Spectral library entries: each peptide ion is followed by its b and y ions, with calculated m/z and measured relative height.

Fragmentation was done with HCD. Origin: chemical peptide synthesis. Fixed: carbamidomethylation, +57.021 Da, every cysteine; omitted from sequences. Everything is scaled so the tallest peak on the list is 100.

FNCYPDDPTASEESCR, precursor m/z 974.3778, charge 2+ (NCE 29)
1363.5431 <100.0> y12
1036.4364 <72.0> y9
422.1493 <39.0> b3
682.2654 <21.0> b5
262.1186 <17.0> b2
1151.4634 <12.0> y10
763.8068 <10.0> y13^2
767.2988 <10.0> y6
585.2126 <7.0> b4
1526.5740 <7.0> b13
680.2668 <5.0> y5
838.3359 <5.0> y7
1266.4902 <5.0> y11
551.2242 <3.0> y4
843.8221 <2.0> y14^2
939.3836 <2.0> y8
175.1190 <1.0> y1

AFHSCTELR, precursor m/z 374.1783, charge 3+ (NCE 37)
288.2030 <100.0> y2
175.1190 <66.0> y1
765.3560 <40.0> y6
417.2456 <24.0> y3
356.1717 <19.0> b3
518.2933 <14.0> y4
443.2037 <6.0> b4
678.3239 <6.0> y5
451.7111 <4.0> y7^2

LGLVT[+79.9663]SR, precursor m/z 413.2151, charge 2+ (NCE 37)
262.1510 <100.0> y2
175.1190 <87.0> y1
171.1128 <67.0> b2
328.1624 <22.0> y5^2
712.3389 <14.0> y6
284.1969 <11.0> b3
443.1650 <5.0> y3
271.6203 <4.0> y4^2
542.2334 <4.0> y4
655.3174 <2.0> y5

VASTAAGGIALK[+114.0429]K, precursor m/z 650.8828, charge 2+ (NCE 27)
871.5359 <100.0> y8
800.4988 <81.0> y7
942.5731 <57.0> y9
147.1128 <37.0> y1
171.1128 <29.0> b2
565.8300 <27.0> y11^2
573.3719 <26.0> y4
743.4774 <24.0> y6
1130.6528 <21.0> y11
389.2507 <19.0> y2
430.2296 <15.0> b5
1043.6207 <15.0> y10
501.2667 <12.0> b6
502.3347 <12.0> y3
258.1448 <10.0> b3
522.3140 <9.0> y10^2

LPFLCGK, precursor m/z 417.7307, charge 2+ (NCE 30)
361.1887 <100.0> y6^2
624.3174 <54.0> y5
477.2490 <32.0> y4
721.3702 <32.0> y6
364.1649 <26.0> y3
204.1343 <5.0> y2
358.2125 <5.0> b3
211.1441 <4.0> b2
147.1128 <2.0> y1

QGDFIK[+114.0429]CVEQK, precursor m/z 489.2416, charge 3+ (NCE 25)
663.3130 <100.0> y5
453.2291 <86.0> y6^2
503.2824 <38.0> y4
404.2140 <27.0> y3
905.4509 <23.0> y6
275.1714 <18.0> y2
509.7711 <16.0> y7^2
561.2667 <16.0> b5
147.1128 <15.0> y1
448.1827 <10.0> b4
583.3054 <10.0> y8^2
669.3295 <10.0> y10^2
332.1602 <7.0> y5^2
301.1143 <4.0> b3
402.2060 <4.0> b6^2
640.8188 <4.0> y9^2
803.4046 <3.0> b6
186.0873 <2.0> b2

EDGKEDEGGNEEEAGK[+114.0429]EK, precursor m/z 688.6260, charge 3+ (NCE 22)
646.3519 <100.0> y5
575.3148 <93.0> y4
775.3945 <92.0> y6
709.7631 <74.0> b13^2
904.4371 <63.0> y7
645.2418 <61.0> b12^2
580.7205 <56.0> b11^2
745.2817 <35.0> b14^2
910.4007 <24.0> y16^2
631.2864 <19.0> y11^2
959.3827 <18.0> b17^2
276.1554 <16.0> y2
517.2435 <15.0> y8^2
574.2650 <15.0> y9^2
894.8614 <15.0> b16^2
516.1993 <14.0> b10^2
1031.3912 <14.0> b10
452.7222 <13.0> y7^2
695.8077 <13.0> y12^2
803.3054 <13.0> b7
1033.4796 <13.0> y8
917.3483 <12.0> b9
674.2628 <11.0> b6
245.0768 <10.0> b2
1160.4338 <10.0> b11
388.2009 <9.0> y6^2
602.7756 <9.0> y10^2
817.8425 <9.0> y14^2
147.1128 <8.0> y1
518.2933 <8.0> y3
967.9141 <8.0> y17^2
753.3212 <6.0> y13^2
773.7924 <6.0> b15^2
559.2358 <5.0> b5
323.6796 <4.0> y5^2
1289.4764 <4.0> b12
430.1932 <2.0> b4
459.1778 <2.0> b9^2
881.8900 <2.0> y15^2

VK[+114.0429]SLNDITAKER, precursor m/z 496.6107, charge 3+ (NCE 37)
604.3413 <100.0> y5
503.2936 <38.0> y4
946.4952 <19.0> y8
175.1190 <18.0> y1
432.2565 <16.0> y3
717.4254 <16.0> y6
771.3995 <16.0> b6
832.4523 <13.0> y7
302.6743 <10.0> y5^2
304.1616 <10.0> y2
342.2136 <9.0> b2
573.8093 <8.0> y10^2
473.7513 <6.0> y8^2
542.3297 <5.0> b4
1146.6113 <5.0> y10
359.2163 <4.0> y6^2
429.2456 <4.0> b3
656.3726 <4.0> b5
657.3566 <4.0> b11^2
1059.5793 <4.0> y9
252.1505 <3.0> y4^2
530.2933 <3.0> y9^2
386.2034 <2.0> b6^2
416.7298 <2.0> y7^2
694.8782 <2.0> y11^2
328.6899 <1.0> b5^2

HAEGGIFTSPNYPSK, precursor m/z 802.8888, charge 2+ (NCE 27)
209.1033 <100.0> b2
331.1976 <80.0> y3
1396.6743 <51.0> y13
1274.5801 <38.0> b12
705.3566 <33.0> y6
1040.5048 <32.0> y9
565.2729 <29.0> b6
1267.6317 <28.0> y12
1467.7114 <25.0> y14
900.4210 <20.0> b9
792.3887 <18.0> y7
338.1459 <17.0> b3
494.2609 <17.0> y4
712.3413 <17.0> b7
1111.5167 <17.0> b11
893.4363 <13.0> y8
813.3890 <12.0> b8
1210.6102 <7.0> y11
147.1128 <6.0> y1
395.1674 <6.0> b4
452.1888 <5.0> b5
637.7936 <5.0> b12^2
1153.5887 <5.0> y10
234.1448 <4.0> y2

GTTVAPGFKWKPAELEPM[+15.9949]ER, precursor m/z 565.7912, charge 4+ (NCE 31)
548.2497 <100.0> y4
610.9784 <60.0> y15^3
634.6575 <49.0> y16^3
274.6285 <35.0> y4^2
915.9640 <26.0> y15^2
677.2923 <20.0> y5
159.0764 <19.0> b2
1087.5088 <15.0> y9
544.2581 <14.0> y9^2
701.3452 <14.0> y11^2
790.3763 <14.0> y6
951.4825 <12.0> y16^2
430.2372 <10.0> b9^2
667.6802 <10.0> y17^3
919.4189 <9.0> y7
175.1190 <7.0> y1
867.4376 <7.0> y14^2
559.6204 <6.0> y13^3
765.3927 <6.0> y12^2
451.1969 <5.0> y3
990.4561 <5.0> y8
304.1616 <4.0> y2
608.3055 <4.0> y10^2
578.6275 <2.0> y14^3
1215.6038 <2.0> y10
1401.6831 <2.0> y11
527.2824 <1.0> b6
735.8906 <1.0> b14^2
838.9269 <1.0> y13^2